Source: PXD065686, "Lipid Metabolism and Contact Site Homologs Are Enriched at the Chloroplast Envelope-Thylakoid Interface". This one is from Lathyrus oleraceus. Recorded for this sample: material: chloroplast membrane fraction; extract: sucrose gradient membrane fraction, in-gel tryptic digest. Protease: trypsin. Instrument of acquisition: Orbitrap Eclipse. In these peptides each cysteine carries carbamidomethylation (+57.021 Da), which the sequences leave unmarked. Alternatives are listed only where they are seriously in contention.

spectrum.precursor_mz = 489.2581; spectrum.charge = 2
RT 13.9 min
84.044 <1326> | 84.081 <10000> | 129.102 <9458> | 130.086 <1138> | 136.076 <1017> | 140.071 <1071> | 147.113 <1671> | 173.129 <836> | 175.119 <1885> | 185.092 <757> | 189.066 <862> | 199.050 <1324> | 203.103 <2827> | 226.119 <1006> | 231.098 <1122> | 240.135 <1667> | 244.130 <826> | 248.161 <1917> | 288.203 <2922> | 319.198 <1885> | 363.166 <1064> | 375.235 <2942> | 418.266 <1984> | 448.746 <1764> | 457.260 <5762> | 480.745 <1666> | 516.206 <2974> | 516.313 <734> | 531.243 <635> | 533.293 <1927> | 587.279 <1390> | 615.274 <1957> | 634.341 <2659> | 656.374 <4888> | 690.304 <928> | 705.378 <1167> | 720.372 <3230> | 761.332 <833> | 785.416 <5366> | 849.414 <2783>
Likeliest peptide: KEGM[Oxidation]VELR, confident, 99%
Mass error: +0.5 ppm | Matched intensity: 46% | Bond coverage: 5 of 7 | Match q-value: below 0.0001 | Organism: Pisum sativum | Measured neutral mass: 976.502 Da | Residues the ladder does not order: G3-M4, V5-E6
Assignments: 84.044 (E-H2O immonium), 84.081 (K-NH3 immonium), 175.119 (y1+), 240.135 (b2-H2O+), 288.203 (y2+), 457.260 (prec-CH4SO++), 480.745 (prec-NH3++), 516.313 (y4+), 656.374 (y6-CH4SO+), 720.372 (y6+), 785.416 (y7-CH4SO+), 849.414 (y7+)